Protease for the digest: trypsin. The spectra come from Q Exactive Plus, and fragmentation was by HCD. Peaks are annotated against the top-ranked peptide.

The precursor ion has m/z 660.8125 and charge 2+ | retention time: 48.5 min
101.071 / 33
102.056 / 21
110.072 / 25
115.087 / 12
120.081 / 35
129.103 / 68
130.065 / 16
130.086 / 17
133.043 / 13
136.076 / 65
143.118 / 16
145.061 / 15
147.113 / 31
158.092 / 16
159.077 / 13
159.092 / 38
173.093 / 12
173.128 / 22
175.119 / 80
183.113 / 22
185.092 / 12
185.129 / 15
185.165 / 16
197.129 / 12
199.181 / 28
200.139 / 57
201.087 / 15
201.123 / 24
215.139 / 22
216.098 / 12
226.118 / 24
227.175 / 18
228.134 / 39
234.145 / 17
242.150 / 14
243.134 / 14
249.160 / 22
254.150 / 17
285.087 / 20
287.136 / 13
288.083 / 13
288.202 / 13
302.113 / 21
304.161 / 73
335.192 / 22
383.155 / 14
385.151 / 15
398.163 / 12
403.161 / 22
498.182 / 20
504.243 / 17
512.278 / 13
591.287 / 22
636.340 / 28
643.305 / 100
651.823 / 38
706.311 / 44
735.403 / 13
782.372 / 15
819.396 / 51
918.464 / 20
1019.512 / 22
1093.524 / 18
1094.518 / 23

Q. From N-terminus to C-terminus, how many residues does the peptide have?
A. It contains 11 residues.

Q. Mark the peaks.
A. y1+ +R at 175.119; y5+ at 591.287; y6+ +D at 706.311; y7+ +I at 819.396; y8+ +V at 918.464; y9+ +T at 1019.512; b2+ +WD at 302.113; b3+ +T at 403.161; y1-NH3+ at 158.092; b3-H2O+ at 385.151; imm. Q at 101.071; imm. W at 159.092

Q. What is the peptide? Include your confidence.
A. WDTVIDNSSQR
Confidence in the match: 99%

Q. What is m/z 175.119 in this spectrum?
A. m/z 175.119 represents y1+, namely the last residue (R), charge 1+.

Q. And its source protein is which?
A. AAA domain-containing protein (GL50803_006185, A0A644F2V0, Giardia intestinalis), residues 164 to 174.

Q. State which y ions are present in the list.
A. y1, y5, y6, y7, y8 and y9.